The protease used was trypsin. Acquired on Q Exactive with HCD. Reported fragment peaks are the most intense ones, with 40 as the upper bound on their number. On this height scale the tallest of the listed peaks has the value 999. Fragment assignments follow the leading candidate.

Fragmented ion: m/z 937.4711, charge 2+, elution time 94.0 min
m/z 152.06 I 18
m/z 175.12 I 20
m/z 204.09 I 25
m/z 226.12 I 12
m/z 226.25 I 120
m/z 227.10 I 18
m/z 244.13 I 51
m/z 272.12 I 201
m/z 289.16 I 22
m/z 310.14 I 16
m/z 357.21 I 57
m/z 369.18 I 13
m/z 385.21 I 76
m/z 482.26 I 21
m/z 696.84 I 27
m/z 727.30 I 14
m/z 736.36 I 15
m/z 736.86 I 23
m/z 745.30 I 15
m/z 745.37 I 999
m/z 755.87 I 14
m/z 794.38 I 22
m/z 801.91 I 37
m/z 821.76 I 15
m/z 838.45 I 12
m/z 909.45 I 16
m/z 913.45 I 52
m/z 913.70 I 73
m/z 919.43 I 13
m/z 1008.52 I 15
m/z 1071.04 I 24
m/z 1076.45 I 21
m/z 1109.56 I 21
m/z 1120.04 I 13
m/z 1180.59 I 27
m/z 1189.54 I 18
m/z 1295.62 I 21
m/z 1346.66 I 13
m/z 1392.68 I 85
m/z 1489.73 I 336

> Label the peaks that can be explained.
y1 175.12; a3 244.13; b3 272.12; y2 289.16; internal PPD 310.14; a4 357.21; b4 385.21; b5 482.26; y12(2+) 696.84; y13-H2O(2+) 736.36; y13-NH3(2+) 736.86; y13(2+) 745.37; y6 794.38; y14(2+) 801.91; y8 1008.52; y9 1109.56; y10 1180.59; y11 1295.62; y12 1392.68; y13 1489.73

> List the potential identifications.
N(+0.98)GVIPPDATTLNYVENR, probability 95%

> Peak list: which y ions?
y1, y2, y6, y8, y9, y10, y11, y12, y13 and y14.